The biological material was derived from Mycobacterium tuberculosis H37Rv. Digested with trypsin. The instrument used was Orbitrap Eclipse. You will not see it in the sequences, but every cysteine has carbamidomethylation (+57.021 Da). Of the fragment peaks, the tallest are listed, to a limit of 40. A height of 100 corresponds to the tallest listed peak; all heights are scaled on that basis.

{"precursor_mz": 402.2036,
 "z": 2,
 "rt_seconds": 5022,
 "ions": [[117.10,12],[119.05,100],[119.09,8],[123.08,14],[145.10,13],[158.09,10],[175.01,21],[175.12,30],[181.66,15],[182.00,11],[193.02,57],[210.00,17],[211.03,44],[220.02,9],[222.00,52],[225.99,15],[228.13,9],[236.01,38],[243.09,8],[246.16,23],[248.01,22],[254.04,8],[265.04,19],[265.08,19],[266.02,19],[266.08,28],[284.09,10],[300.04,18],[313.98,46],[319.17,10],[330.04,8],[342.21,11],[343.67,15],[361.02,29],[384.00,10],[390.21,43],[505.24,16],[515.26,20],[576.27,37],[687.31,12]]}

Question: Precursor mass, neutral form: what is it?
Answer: Neutral mass: 802.393 Da; formula: (m/z − 1.00728) × 2.

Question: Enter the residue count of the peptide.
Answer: 8 amino acid residues.

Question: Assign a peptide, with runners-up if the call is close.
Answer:
1) VQADAGSR	99%

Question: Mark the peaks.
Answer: 158.09 [y1-NH3], 175.12 [y1], 228.13 [b2], 319.17 [y3], 343.67 [y7-H2O^2], 390.21 [y4], 505.24 [y5], 576.27 [y6], 687.31 [y7-NH3]

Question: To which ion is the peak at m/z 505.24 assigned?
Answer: The signal at m/z 505.24 corresponds to y5, namely the last 5 residues (DAGSR), charge 1+.